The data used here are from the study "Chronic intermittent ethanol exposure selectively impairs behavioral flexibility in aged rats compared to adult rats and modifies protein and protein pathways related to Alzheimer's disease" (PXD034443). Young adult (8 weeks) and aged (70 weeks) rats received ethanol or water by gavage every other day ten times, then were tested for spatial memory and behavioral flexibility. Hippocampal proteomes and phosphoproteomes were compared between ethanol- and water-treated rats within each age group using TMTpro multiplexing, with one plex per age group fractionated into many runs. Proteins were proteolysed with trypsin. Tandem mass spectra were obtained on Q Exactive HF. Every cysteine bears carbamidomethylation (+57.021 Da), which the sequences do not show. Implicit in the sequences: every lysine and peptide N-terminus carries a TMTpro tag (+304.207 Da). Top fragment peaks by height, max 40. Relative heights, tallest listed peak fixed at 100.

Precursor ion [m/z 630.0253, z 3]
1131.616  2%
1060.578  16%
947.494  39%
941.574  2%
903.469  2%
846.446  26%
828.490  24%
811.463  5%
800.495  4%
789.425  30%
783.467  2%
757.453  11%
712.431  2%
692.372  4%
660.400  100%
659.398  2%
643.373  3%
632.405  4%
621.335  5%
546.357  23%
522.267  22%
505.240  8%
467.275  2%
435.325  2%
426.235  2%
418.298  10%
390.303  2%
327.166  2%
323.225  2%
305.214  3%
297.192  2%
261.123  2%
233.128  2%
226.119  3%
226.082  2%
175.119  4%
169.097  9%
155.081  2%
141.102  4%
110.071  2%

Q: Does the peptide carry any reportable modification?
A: No, nothing to report.

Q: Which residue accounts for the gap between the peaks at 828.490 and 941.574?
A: Spacing 113.084 -> leucine or isoleucine (L/I), residue mass 113.084.

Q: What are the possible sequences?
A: LQNPAITGPAVPYSR, secure

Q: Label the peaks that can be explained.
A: {"PA-CO internal": 141.102, "GP internal": 155.081, "PA internal": 169.097, "y1": 175.119, "GPA internal": 226.119, "PY-CO internal": 233.128, "PY internal": 261.123, "tag ion": 305.214, "TGPA internal": 327.166, "a1": 390.303, "b1": 418.298, "y4-NH3": 505.240, "y4": 522.267, "b2": 546.357, "y5": 621.335, "a3": 632.405, "b3-NH3": 643.373, "b3": 660.400, "y6": 692.372, "b4": 757.453, "y7": 789.425, "a5": 800.495, "b5-NH3": 811.463, "b5": 828.490, "y8": 846.446, "b6": 941.574, "y9": 947.494, "y10": 1060.578, "y11": 1131.616}

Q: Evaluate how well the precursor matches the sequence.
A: The calculated value is m/z 630.0252, and the resulting error is +0.1 ppm.

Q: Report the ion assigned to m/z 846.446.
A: mz=846.446; ion=y8; description=the last 8 residues (GPAVPYSR), charge 1+

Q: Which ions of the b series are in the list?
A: b1, b2, b3, b4, b5 and b6.

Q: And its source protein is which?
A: HECT-type E3 ubiquitin transferase (Nedd4l, A0A0G2JUY1), residues 827 to 841.